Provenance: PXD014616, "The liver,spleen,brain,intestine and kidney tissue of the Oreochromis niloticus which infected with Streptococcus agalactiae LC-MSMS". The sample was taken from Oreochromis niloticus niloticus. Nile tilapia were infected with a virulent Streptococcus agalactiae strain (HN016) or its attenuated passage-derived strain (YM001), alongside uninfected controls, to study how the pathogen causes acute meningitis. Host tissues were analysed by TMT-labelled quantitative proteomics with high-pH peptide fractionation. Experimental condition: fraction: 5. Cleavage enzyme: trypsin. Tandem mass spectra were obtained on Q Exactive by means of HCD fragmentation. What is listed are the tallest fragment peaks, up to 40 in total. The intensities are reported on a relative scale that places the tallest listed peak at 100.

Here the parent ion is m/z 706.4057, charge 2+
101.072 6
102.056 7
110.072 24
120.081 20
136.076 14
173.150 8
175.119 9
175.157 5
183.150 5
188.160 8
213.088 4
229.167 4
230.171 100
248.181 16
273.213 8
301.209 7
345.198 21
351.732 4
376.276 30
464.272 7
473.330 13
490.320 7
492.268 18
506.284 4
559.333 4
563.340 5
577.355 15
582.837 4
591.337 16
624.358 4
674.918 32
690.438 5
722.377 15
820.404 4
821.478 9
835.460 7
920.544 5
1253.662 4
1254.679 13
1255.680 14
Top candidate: (tmt)-DFVMISNK(tmt) (firm, 99%)
Modified residues: a TMT 6/10/11-plex tag on the N-terminus and a TMT 6/10/11-plex tag on K8
Chemical formula: C58[13C]8H108N12[15N]2O17S
Bond coverage: 7 of 7
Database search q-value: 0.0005
Species: Oreochromis niloticus
Observed mass: 1410.797 Da
Order taken from the database: none
Fragment annotation: 120.081 -> F immonium, 230.171 -> whole tag, 345.198 -> b1, 376.276 -> y1, 464.272 -> a2, 490.320 -> y2, 492.268 -> b2, 563.340 -> a3, 577.355 -> y3, 591.337 -> b3, 690.438 -> y4, 722.377 -> b4, 821.478 -> y5, 835.460 -> b5, 920.544 -> y6